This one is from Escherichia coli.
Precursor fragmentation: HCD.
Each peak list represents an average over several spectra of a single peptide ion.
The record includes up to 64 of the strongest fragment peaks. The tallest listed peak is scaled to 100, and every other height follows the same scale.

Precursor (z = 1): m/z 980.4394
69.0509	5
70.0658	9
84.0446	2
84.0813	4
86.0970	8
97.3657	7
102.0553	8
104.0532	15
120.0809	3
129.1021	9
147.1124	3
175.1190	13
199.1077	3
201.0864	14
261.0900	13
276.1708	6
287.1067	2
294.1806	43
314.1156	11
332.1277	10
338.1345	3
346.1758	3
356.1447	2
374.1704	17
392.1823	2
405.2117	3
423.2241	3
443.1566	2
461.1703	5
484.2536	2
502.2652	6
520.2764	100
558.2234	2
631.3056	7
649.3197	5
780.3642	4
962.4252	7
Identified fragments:
| m/z | ion |
|---|---|
| 147.1124 | y(1) +K |
| 294.1806 | y(2) +F |
| 423.2241 | y(3) +E |
| 520.2764 | y(4) +P |
| 649.3197 | y(5) +E |
| 780.3642 | y(6) +M |
| 201.0864 | b(2) +EA |
| 332.1277 | b(3) +M |
| 461.1703 | b(4) +E |
| 558.2234 | b(5) +P |
| 129.1021 | y(1)-H2O |
| 276.1708 | y(2)-H2O |
| 405.2117 | y(3)-H2O |
| 502.2652 | y(4)-H2O |
| 631.3056 | y(5)-H2O |
| 443.1566 | b(4)-H2O |
| 102.0553 | a(1) |
| 962.4252 | parent-H2O |
| 261.0900 | int(ME) |
| 338.1345 | int(EPE-H2O) |
| 356.1447 | int(EPE) |
| 374.1704 | int(PEF) |
| 70.0658 | immonium P |
| 84.0446 | immonium E-H2O |
| 84.0813 | immonium K-NH3 |
| 104.0532 | immonium M |
| 120.0809 | immonium F |
Proposed sequence: EAMEPEFK
Confidence in the match: 0.99
Molecular formula: C43H65N9O15S
Calculated monoisotopic mass: 979.4321 Da
Matched intensity: 84%
Bond coverage: 6 of 7
Protein's organism: Escherichia coli